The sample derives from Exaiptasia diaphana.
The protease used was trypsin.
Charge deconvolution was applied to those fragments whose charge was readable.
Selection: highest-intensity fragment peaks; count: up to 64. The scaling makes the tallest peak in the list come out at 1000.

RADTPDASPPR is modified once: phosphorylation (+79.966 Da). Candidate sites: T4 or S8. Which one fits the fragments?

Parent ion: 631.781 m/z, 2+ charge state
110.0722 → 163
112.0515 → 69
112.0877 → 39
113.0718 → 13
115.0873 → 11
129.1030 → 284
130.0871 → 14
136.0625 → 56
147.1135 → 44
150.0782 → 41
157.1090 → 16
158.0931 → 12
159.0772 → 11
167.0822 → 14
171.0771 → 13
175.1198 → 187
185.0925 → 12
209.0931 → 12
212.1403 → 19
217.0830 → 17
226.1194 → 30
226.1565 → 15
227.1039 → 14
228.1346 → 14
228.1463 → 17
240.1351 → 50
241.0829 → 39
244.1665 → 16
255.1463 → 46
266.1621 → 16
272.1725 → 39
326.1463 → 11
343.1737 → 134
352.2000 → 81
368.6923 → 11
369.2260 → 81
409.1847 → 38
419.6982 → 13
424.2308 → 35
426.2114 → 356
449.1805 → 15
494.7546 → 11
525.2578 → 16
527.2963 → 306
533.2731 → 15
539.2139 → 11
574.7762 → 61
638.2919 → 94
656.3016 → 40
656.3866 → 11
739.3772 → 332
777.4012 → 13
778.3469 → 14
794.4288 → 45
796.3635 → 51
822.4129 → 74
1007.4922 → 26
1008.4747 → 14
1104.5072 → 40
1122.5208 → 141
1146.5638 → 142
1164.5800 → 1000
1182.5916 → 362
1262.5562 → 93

With the modification at T4, the peptide reads RADT[Phospho]PDASPPR. ion(s): y5 at 527.2963 and y7 at 739.3772 | fits: T4 | does not fit: S8.

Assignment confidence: confident
Peaks accounted for: immonium R-NH3 = 112.0877, y1-H2O = 157.1090, y1-NH3 = 158.0931, y1 = 175.1198, b2 = 228.1463, y2-NH3 = 255.1463, y2 = 272.1725, b3-NH3 = 326.1463, b3 = 343.1737, y3-NH3 = 352.2000, y3 = 369.2260, b4-H3PO4 = 426.2114, y5 = 527.2963, b6-H3PO4 = 638.2919, y7 = 739.3772, b8-H3PO4 = 796.3635, y8-H3PO4 = 822.4129, y10-H3PO4 = 1008.4747, precursor = 1262.5562